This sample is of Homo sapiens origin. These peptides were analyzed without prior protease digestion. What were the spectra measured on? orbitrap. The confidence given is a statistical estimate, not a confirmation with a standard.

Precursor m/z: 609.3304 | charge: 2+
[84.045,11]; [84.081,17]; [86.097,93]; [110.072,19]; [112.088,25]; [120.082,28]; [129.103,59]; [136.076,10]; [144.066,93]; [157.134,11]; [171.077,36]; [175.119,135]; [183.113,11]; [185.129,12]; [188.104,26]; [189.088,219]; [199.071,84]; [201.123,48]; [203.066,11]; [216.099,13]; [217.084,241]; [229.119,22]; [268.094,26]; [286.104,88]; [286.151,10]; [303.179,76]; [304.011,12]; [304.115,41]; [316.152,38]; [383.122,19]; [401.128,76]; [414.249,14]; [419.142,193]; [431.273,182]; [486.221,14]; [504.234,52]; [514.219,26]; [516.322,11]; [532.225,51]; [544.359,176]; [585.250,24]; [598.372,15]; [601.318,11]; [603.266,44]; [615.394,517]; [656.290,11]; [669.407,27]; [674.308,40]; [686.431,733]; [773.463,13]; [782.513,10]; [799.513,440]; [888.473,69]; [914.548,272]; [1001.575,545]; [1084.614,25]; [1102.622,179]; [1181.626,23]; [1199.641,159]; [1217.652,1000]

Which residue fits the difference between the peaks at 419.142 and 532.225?
The separation is 113.083, consistent with leucine or isoleucine (L/I) at residue mass 113.084.

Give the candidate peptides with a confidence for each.
DTSDLAAIKQR, confident

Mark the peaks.
ion	m/z
parent	1217.652
y6	686.431
y9	1001.575
y5	615.394
y7	799.513
y8	914.548
b2	217.084
a2	189.088
b4	419.142
y3	431.273
y10	1102.622
y4	544.359
y1	175.119
imm L/I	86.097
b3-H2O	286.104
b2-H2O	199.071
b4-H2O	401.128
y2	303.179
a5	504.234
b5	532.225
internal DL-CO	201.123
b6	603.266
b3	304.115
b7	674.308
internal SDL	316.152
y6-NH3	669.407
b5-H2O	514.219
y10-H2O	1084.614
imm R-NH3	112.088
b6-H2O	585.250
internal DL	229.119
imm K-NH3	84.081
y5-NH3	598.372
y3-NH3	414.249
internal LA	185.129
internal LA-CO	157.134
b7-H2O	656.290
imm Q-NH3	84.045
internal SD	203.066
y2-NH3	286.151

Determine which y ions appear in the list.
y1, y2, y3, y4, y5, y6, y7, y8, y9 and y10.

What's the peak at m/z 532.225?
m/z 532.225 is due to b5, that is, the first 5 residues (DTSDL), charge 1+.

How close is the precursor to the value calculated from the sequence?
The calculated m/z equals 609.3279; accordingly, the error equals +4.2 ppm.